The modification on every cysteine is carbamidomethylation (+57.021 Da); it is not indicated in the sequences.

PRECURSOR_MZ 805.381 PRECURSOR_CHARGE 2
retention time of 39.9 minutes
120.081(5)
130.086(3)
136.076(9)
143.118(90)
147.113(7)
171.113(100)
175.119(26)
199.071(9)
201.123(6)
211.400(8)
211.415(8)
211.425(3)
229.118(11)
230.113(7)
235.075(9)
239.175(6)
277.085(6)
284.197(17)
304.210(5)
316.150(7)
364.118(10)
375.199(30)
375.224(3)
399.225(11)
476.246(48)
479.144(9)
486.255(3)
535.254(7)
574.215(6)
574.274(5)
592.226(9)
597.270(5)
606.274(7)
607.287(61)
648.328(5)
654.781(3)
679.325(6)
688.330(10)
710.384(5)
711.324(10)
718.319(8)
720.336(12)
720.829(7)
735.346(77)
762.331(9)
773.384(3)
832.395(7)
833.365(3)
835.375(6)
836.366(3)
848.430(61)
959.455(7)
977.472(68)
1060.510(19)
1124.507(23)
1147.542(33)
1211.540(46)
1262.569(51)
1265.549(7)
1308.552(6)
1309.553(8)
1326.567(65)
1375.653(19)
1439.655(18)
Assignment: AVLDSM[+15.9949]ELQMTAER [secure, 99%]
PTMs: oxidation on M6
Elemental formula: C65H112N18O25S2
Backbone bonds with an ion: 11 of 13
Source protein: Uncharacterized protein slr1128 (slr1128, P72655)
Position in protein: 167-180
Protein's organism: Synechocystis sp.
Order not shown by the fragments: A1-V2, A12-E13
Assigned peaks: [(175.12, "y1 +R"), (375.20, "y3 +AE"), (476.25, "y4 +T"), (607.29, "y5 +M"), (735.35, "y6 +Q"), (848.43, "y7 +L"), (977.47, "y8 +E"), (1124.51, "y9 +M[+15.9949]"), (1211.54, "y10 +S"), (606.27, "y10(2+)"), (1326.57, "y11 +D"), (1439.66, "y12 +L"), (720.34, "y12(2+)"), (171.11, "b2 +AV"), (284.20, "b3 +L"), (399.23, "b4 +D"), (486.26, "b5 +S"), (762.33, "b7 +M[+15.9949]E"), (718.32, "y6-NH3"), (959.46, "y8-H2O"), (1060.51, "y9-CH4SO"), (1147.54, "y10-CH4SO"), (574.27, "y10-CH4SO(2+)"), (597.27, "y10-H2O(2+)"), (1262.57, "y11-CH4SO"), (1308.55, "y11-H2O"), (654.78, "y11-H2O(2+)"), (1375.65, "y12-CH4SO"), (688.33, "y12-CH4SO(2+)"), (711.32, "y12-H2O(2+)"), (143.12, "a2"), (773.38, "precursor-CH4SO(2+)"), (201.12, "int. LD-CO"), (229.12, "int. LD"), (235.08, "int. SM[+15.9949]"), (277.09, "int. M[+15.9949]E"), (316.15, "int. LDS"), (364.12, "int. SM[+15.9949]E"), (479.14, "int. DSM[+15.9949]E"), (1309.55, "y11-H2O+i")]

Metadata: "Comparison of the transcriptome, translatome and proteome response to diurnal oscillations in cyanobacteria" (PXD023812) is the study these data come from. The biological source of the sample is Synechocystis sp. PCC 6803 substr. GT-I. The peptides result from digestion with trypsin. Acquisition details: instrument Q Exactive HF, fragmentation HCD.